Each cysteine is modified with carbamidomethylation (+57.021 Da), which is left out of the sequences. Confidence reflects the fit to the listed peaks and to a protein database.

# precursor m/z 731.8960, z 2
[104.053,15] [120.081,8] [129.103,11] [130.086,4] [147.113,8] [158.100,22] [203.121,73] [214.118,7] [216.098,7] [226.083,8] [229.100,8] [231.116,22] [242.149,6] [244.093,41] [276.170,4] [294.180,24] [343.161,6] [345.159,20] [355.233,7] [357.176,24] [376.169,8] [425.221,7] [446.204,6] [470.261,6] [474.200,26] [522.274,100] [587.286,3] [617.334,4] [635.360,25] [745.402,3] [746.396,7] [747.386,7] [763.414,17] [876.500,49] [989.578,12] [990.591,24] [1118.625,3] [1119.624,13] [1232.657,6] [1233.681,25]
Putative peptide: MVNEILQLPMFK (99%)
Share of listed intensity explained: 86%
Backbone bonds with an ion: 10 of 11
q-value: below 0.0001
Source protein: 3'-5' exonuclease domain-containing protein (SMACR_02615, A0A8S9A3N0)
Position in protein: 350-361
Precursor neutral mass: 1461.777 Da
Explained peaks: 522.274 (y4), 203.121 (a2), 876.500 (y7), 244.093 (int(NE)), 474.200 (b4), 635.360 (y5), 294.180 (y2), 357.176 (int(NEI)), 231.116 (b2), 345.159 (b3), 763.414 (y6), 104.053 (immonium M), 989.578 (y8), 129.103 (y1-18), 120.081 (immonium F), 226.083 (int(NE-18)), 147.113 (y1), 229.100 (int(PM)), 376.169 (int(PMF)), 746.396 (y6-17), 214.118 (int(VN)), 355.233 (int(ILQ)), 425.221 (y3), 216.098 (int(NE-28)), 343.161 (int(VNE)), 446.204 (a4), 1232.657 (y10), 470.261 (int(NEIL)), 242.149 (int(LQ)), 130.086 (y1-17), 276.170 (y2-18), 587.286 (b5), 1118.625 (y9)

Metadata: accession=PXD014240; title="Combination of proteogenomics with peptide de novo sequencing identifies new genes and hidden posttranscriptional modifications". Taxonomy: Sordaria macrospora. Sample details: strain: R19027 (wild type); genotype: wild type; genome: PRJNA391581; material: mycelium; time: 7 days; medium: BMM liquid medium; method: trypsin digestion, pH 8. The peptides result from digestion with trypsin.